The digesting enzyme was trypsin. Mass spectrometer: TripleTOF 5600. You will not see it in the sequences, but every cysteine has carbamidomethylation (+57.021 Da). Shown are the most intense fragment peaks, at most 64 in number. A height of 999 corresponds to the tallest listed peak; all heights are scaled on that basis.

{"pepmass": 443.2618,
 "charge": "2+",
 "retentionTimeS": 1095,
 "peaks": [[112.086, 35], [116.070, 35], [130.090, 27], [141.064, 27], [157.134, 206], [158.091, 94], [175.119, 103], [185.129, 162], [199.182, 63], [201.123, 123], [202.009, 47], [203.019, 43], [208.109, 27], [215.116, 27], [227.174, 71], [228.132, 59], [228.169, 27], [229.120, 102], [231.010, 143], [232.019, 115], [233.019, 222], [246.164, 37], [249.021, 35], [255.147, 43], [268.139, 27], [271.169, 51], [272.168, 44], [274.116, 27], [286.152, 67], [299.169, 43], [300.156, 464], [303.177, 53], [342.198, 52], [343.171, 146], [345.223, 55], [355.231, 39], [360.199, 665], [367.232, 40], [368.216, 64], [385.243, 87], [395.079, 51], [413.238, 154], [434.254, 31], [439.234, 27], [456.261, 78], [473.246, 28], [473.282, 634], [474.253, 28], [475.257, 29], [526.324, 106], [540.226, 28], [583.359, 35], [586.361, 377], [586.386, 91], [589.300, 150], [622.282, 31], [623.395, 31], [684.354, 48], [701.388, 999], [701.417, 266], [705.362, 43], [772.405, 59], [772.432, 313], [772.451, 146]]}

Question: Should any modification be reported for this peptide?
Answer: No.

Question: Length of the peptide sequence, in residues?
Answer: It contains 9 residues.

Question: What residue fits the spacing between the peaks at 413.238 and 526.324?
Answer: The gap equals 113.086 and corresponds to leucine or isoleucine (L/I), which has a residue mass of 113.084.

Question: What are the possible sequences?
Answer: LADLLGGAR
Assignment confidence: 99%

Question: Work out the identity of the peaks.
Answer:
112.086  Imm-R-NH3
157.134  a2
158.091  y1-NH3
175.119  y1
185.129  b2
199.182  int LL-CO
201.123  int DL-CO
227.174  int LL
228.132  int LGG
229.120  int DL
286.152  y3-NH3
299.169  int LGGA
300.156  b3
303.177  y3
342.198  y7-H2O++
343.171  y4-NH3
360.199  y4
385.243  a4
413.238  b4
434.254  prec-H2O++
456.261  y5-NH3
473.282  y5
526.324  b5
586.361  y6
701.388  y7
772.432  y8